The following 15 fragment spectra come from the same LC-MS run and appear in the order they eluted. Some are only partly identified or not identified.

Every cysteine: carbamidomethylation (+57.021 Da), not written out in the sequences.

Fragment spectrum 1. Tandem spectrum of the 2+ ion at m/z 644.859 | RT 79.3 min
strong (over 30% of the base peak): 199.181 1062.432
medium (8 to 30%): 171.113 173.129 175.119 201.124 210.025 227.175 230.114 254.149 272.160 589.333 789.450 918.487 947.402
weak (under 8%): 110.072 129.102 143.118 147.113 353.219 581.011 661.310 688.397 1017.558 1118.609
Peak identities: 918.49 -> y10 | 589.33 -> y7 | 171.11 -> b2 | 789.45 -> y9 | 254.15 -> b3-H2O | 272.16 -> b3 | 353.22 -> b4-H2O | 129.10 -> y1-H2O | 688.40 -> y8 | 143.12 -> a2 | 147.11 -> y1 | 1118.61 -> y12 | 1017.56 -> y11
Interpretation: VATVQ(deam)TVGGSGALK (high, 99%)
Mods: deamidation on Q5
Neutral mass: 1287.703 Da

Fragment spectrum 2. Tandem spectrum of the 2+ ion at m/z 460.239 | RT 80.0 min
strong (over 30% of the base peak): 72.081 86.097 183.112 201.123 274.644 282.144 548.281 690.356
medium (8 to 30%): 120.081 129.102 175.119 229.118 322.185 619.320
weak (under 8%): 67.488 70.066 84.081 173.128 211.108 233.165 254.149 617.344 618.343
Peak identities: 548.28 -> y4 | 201.12 -> a2 | 282.14 -> b3-H2O | 690.36 -> y6 | 72.08 -> V immonium | 274.64 -> y4++ | 322.19 -> y2 | 619.32 -> y5 | 229.12 -> b2 | 120.08 -> F immonium | 175.12 -> y1 | 211.11 -> b2-H2O | 70.07 -> P immonium
Interpretation: EVAAPEFR picked at isotope +1 (high, 99%)
Mods: none
Neutral mass: 918.463 Da (M+1 peak)

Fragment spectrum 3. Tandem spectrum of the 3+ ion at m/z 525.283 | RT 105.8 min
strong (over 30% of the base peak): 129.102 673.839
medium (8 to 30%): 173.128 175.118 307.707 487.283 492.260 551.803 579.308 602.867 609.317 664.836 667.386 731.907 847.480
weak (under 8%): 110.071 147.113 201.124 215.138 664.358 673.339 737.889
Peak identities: 673.84 -> y11++ | 551.80 -> y9++ | 487.28 -> y8++ | 307.71 -> y5++ | 175.12 -> y1 | 492.26 -> y12+++ | 609.32 -> y10++ | 664.84 -> y11-H2O++ | 737.89 -> y12++
Interpretation: VKEN(deam)EPFDVALRR (high, 99%)
Mods: deamidation on N4
Neutral mass: 1572.827 Da

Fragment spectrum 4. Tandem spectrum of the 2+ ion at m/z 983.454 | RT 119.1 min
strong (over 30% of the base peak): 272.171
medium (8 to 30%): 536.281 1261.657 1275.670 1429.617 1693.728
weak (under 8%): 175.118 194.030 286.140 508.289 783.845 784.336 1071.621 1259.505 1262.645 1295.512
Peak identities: 272.17 -> y2 | 1693.73 -> b15 | 1429.62 -> y12 | 536.28 -> b5 | 508.29 -> a5 | 783.85 -> y13++ | 286.14 -> b3 | 175.12 -> y1 | 1259.51 -> y10
Interpretation: VADLHGLDTDYYSQDPR picked at isotope +1 (fairly high, 90%)
Mods: none
Neutral mass: 1964.893 Da (M+1 peak)

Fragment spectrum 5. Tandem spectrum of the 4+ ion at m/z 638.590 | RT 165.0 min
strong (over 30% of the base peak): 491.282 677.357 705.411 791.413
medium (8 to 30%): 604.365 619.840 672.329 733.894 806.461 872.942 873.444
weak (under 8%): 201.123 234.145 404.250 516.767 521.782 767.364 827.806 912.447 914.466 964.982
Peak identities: 791.41 -> b14++ | 677.36 -> b12++ | 705.41 -> y7 | 491.28 -> y5 | 672.33 -> b6 | 806.46 -> y8 | 604.37 -> y6 | 873.44 -> b15++ M+1 | 872.94 -> b15++ | 733.89 -> b13++ | 619.84 -> b11++ | 234.15 -> y2 | 964.98 -> b17-H2O++ | 201.12 -> int. IS | 914.47 -> b16-H2O++ | 521.78 -> b9++ | 404.25 -> y4 | 912.45 -> b8-NH3
Interpretation: LRASEDTRLPVDIDYTTISGLSK picked at isotope +1 (high, 99%)
Mods: none
Neutral mass: 2550.331 Da (M+1 peak)

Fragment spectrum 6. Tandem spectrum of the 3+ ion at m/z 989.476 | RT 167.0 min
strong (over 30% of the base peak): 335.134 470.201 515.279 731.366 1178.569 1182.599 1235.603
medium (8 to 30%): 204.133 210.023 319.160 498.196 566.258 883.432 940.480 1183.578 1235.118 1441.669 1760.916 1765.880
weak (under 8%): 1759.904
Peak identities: 1178.57 -> y22++ | 335.13 -> b3 | 470.20 -> a4 | 515.28 -> y5 | 498.20 -> b4 | 319.16 -> y3 | 1235.12 -> y23++ | 883.43 -> y16++ | 1765.88 -> y16 | 204.13 -> y2 | 1441.67 -> y13
Interpretation: YGNYIGGEFVTPVKGQYFENTSPVN(deam)GK (fairly high, 90%)
Mods: deamidation on N25
Neutral mass: 2965.406 Da

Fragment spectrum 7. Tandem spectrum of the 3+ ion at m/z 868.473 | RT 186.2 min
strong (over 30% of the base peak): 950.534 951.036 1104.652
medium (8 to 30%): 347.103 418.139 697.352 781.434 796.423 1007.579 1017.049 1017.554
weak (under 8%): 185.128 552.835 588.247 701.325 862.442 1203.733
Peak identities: 1104.65 -> y10 | 951.04 -> y17++ M+1 | 950.53 -> y17++ | 781.43 -> y7 | 418.14 -> int. ACGE | 697.35 -> int. PITQEQ | 347.10 -> int. CGE | 701.33 -> b7 | 185.13 -> int. AL | 588.25 -> b6 | 1203.73 -> y11 | 552.84 -> y10++
Interpretation: VACGEALPITQEQVPLIGHAIEVR picked at isotope +3 (low, 55%) or anything else (low, 45%)
Neutral mass: 2602.397 Da (M+3 peak)

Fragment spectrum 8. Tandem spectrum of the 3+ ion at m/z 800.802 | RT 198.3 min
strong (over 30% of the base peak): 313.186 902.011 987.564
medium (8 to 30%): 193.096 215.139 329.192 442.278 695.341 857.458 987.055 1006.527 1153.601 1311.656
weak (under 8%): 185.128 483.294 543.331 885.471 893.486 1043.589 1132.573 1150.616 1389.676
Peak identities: 902.01 -> y16++ | 987.56 -> y18++ M+1 | 313.19 -> b3 | 987.06 -> y18++ | 442.28 -> y4 | 215.14 -> int. TL | 329.19 -> y3 | 1043.59 -> y19++ | 185.13 -> b2 | 1150.62 -> y10 | 893.49 -> y16-NH3++ | 483.29 -> b5
Interpretation: LAQLGIPTLEVISQHKLDLPGR picked at isotope +2 (medium, 75%) or LAQLGIPTLEVISQHKLDIPGR picked at isotope +2 (very low, 15%)
Mass alone cannot separate the I and L versions.
Neutral mass: 2399.384 Da (M+2 peak)

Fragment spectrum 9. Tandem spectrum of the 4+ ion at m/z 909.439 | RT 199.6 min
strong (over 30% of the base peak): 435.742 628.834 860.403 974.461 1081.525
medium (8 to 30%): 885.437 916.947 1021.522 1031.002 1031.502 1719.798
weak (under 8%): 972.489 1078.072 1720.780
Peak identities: 860.40 -> y15++ | 1081.53 -> y19++ | 974.46 -> y17++ | 1031.50 -> y18++ M+1 | 1031.00 -> y18++ | 916.95 -> y16++ | 885.44 -> b8 | 1719.80 -> y15
Interpretation: EVDGVKQEPFENVTIDIPEEAQGKVM(ox)EEMGLR picked at isotope +2 (very low, 20%) or EVDGVKQEPFEN(deam)VTIDIPEESQGKVMEEMGLR picked at isotope +1 (very low, 20%) or EVDGVKQEPFENVTIDIPEESQGKVMEEMGLR picked at isotope +2 (very low, 15%) or anything else (low, 45%)
Neutral mass: 3633.727 Da (M+2 peak)

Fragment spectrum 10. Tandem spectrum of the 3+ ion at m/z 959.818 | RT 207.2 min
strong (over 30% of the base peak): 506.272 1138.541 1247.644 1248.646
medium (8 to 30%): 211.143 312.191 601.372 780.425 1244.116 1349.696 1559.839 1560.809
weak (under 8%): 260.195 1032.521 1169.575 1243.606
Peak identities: 1138.54 -> b21++ | 601.37 -> y5 | 1560.81 -> b15 | 1244.12 -> b23++ M+1 | 1169.58 -> y10 | 1032.52 -> y9 | 260.20 -> y2 | 1243.61 -> b23++
Interpretation: RTGIQAADEAYTLGLFHDCGVPLMLK picked at isotope +1 (low, 60%) or anything else (low, 40%)
Neutral mass: 2876.432 Da (M+1 peak)

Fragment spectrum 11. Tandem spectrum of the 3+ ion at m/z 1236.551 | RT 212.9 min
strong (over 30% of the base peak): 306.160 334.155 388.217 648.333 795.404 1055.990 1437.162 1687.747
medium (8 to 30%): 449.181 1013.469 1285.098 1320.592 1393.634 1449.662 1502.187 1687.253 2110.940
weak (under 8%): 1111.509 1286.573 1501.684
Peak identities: 388.22 -> y4 | 648.33 -> y6 | 1055.99 -> y18++ | 334.16 -> b2 | 1687.75 -> y29++ | 306.16 -> a2 | 795.40 -> y7 | 449.18 -> b3 | 1320.59 -> y23++ | 1013.47 -> y9 | 1285.10 -> y22++ | 2110.94 -> y18 | 1449.66 -> y12 | 1502.19 -> y26++ M+1 | 1286.57 -> y11 | 1111.51 -> y19-H2O++ | 1501.68 -> y26++
Interpretation: FWDEQQSFAVTEQ(deam)PGKDTYYCLSMFPYPSGK (very low, 30%) or FWDEQQ(deam)SFAVTEQPGKDTYYCLSMFPYPSGK (very low, 30%) or FWDEQQSFAVTEQPGKDTYYCLSMFPYPSGK picked at isotope +1 (very low, 15%) or FWDEQ(deam)QSFAVTEQPGKDTYYCLSMFPYPSGK (very low, 10%) or anything else (very low, 15%)
Neutral mass: 3706.631 Da

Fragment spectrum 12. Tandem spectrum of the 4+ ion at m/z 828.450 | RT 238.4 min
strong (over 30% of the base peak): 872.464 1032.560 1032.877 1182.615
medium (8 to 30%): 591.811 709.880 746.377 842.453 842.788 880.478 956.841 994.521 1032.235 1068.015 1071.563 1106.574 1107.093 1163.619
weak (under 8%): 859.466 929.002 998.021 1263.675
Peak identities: 1182.62 -> y11 | 872.46 -> y16++ | 709.88 -> y13++ | 591.81 -> y11++ | 842.79 -> y23+++ M+1 | 994.52 -> y27+++ | 1032.24 -> y28+++ | 1106.57 -> y20++ | 842.45 -> y23+++ | 929.00 -> y17++
Interpretation: TLLNNDISLLAFHLPLDVHPDVGNNVQLAR picked at isotope +2 (fairly high, 85%) or anything else (very low, 15%)
Mods: none
Neutral mass: 3309.771 Da (M+2 peak)

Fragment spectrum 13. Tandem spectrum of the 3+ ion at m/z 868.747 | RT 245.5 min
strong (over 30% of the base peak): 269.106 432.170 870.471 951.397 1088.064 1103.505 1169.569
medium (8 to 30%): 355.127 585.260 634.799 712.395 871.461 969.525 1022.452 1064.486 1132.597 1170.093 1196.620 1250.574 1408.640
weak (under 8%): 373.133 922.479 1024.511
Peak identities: 951.40 -> y8 | 1022.45 -> b10 | 1064.49 -> y9 | 1250.57 -> b12-H2O | 1408.64 -> b14-H2O
Interpretation: APPANDQQAEFVASILGDTEDTWK picked at isotope +1 (very low, 35%) or APPANDEQAQFVASILGDTEDTWK picked at isotope +1 (very low, 20%) or anything else (low, 45%)
The fragments do not clearly separate these candidates.
Neutral mass: 2603.219 Da (M+1 peak)

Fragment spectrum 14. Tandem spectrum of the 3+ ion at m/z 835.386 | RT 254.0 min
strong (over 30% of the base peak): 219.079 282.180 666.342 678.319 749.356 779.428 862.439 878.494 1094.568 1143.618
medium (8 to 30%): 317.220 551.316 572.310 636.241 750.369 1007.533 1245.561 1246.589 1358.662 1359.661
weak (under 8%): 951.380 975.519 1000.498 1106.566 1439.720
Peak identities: 779.43 -> y7 | 878.49 -> y8 | 666.34 -> y6 | 1094.57 -> y10 | 219.08 -> b2 | 551.32 -> y5 | 1007.53 -> y9 | 317.22 -> y3 | 636.24 -> b6 | 951.38 -> b9
Interpretation: AM(ox)ICGSPSMLDETSEVLDSFGLK picked at isotope +1 (fairly high, 90%)
Mods: oxidation on M2
Neutral mass: 2503.136 Da (M+1 peak)

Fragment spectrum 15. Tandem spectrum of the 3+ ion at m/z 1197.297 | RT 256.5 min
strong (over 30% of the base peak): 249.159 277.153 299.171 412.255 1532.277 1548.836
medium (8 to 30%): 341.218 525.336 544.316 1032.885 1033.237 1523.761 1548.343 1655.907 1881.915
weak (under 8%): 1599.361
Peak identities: 412.26 -> b4 | 1532.28 -> y29++ | 299.17 -> int. INA | 1523.76 -> y13 | 341.22 -> b3 | 544.32 -> y5 | 525.34 -> b5 | 1881.92 -> y17
Interpretation: LINALPASADISKVEIAGPGFLNFFQNTDALANR picked at isotope +2 (low, 60%) or anything else (low, 40%)
Neutral mass: 3588.869 Da (M+2 peak)

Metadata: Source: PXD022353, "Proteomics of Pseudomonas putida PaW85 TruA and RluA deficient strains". Material from Pseudomonas putida KT2440 was analysed. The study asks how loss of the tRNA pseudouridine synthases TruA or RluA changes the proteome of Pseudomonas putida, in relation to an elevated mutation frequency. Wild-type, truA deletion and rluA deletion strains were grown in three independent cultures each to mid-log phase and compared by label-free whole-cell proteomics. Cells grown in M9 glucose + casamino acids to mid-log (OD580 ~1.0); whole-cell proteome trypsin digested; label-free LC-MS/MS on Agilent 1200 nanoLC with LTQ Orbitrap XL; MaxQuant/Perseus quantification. The sample: strain: PaW85 (KT2440 isogenic); material: whole cells; genotype: rluA deletion; medium: M9 glucose + casamino acids; time: mid-log phase. Digest: trypsin. Source instrument: LTQ Orbitrap XL.